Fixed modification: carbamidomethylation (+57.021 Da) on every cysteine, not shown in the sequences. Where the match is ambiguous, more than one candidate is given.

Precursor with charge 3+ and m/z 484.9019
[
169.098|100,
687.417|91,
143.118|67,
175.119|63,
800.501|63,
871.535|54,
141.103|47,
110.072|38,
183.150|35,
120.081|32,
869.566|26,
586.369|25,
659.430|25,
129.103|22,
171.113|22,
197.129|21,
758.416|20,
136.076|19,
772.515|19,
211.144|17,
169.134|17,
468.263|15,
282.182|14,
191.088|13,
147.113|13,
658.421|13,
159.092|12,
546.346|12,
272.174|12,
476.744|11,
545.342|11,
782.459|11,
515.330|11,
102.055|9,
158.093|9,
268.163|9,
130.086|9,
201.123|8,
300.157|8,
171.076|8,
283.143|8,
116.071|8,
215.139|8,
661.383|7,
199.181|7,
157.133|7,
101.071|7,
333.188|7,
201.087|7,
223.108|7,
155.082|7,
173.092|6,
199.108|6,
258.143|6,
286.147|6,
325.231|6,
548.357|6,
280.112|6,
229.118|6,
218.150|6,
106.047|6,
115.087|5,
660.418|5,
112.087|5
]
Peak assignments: y1 175.119, y1-NH3 158.093, a1 101.071, Imm-R-NH3 112.087, Imm-F 120.081
Suggested sequence: QQSVGAM(ox)NLFDAR
Estimated confidence: about even, 55%
Other possibilities: something else [about even, 45%]
Observed mass: 1451.684 Da

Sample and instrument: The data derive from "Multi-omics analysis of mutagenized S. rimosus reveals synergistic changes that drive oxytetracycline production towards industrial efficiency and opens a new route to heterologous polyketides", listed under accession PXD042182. This sample is of Streptomyces rimosus subsp. rimosus origin. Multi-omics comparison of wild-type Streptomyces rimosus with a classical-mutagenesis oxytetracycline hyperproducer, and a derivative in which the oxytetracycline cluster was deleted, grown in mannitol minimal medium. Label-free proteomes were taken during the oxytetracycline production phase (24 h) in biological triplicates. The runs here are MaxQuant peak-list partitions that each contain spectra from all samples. Experimental condition: material: cells. The digestion used trypsin. Instrument = Q Exactive HF. The peak lists were processed by MaxQuant, which moves fragments of known charge to their 1+ m/z.